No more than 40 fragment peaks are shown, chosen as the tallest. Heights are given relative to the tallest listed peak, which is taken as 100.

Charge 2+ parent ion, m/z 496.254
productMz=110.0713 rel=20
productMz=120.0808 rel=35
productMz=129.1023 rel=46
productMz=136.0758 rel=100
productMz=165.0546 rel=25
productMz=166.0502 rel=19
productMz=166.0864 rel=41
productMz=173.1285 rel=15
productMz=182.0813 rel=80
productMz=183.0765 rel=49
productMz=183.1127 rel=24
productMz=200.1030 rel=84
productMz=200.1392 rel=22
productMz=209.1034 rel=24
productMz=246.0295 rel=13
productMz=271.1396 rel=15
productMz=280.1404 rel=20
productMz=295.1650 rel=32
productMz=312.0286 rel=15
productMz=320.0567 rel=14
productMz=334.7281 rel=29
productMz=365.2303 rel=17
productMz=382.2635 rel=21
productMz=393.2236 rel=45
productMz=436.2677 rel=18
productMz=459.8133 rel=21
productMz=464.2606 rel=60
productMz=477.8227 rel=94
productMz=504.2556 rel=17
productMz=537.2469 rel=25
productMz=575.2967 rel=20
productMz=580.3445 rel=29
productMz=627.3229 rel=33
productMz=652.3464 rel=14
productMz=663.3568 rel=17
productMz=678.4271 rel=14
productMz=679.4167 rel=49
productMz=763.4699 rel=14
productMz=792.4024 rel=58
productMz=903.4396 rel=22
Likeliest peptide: AQALAHAYF
How sure: 0.99
Lower-ranked matches: n/a
Elemental formula: C47H66N12O12
Explained intensity: 42%
Bond coverage: 5 of 8
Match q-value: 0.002
From protein: Mitogen-activated protein kinase 14 (MAPK14, Q16539)
Position in protein: 300-308
Taxon: Homo sapiens
Measured neutral mass: 990.493 Da
Identified fragments:
* 110.0713 = H immonium
* 120.0808 = F immonium
* 136.0758 = Y immonium
* 166.0864 = y1
* 183.0765 = b2-NH3
* 200.1030 = b2
* 271.1396 = b3
* 280.1404 = internal AHA
* 393.2236 = internal ALAH
* 537.2469 = y4
* 575.2967 = b6-NH3
* 663.3568 = b7
* 792.4024 = y7
* 903.4396 = y8-NH3

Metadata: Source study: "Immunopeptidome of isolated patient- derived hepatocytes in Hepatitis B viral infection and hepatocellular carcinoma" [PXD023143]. The sample derives from Homo sapiens. HLA-I immunoprecipitation from isolated hepatocytes; peptides eluted with 0.15% TFA, 10 kDa filtered, C18/HLB desalted; nanoLC (50 cm C18, 2 h gradient) on Orbitrap Fusion Lumos, positive mode, DDA with HCD fragmentation. Recorded for this sample: extract: HLA-I bound peptides (immunoprecipitation). No digest: the peptides were measured without adding a protease. The instrument in this experiment was Orbitrap Fusion Lumos; ions were fragmented by HCD.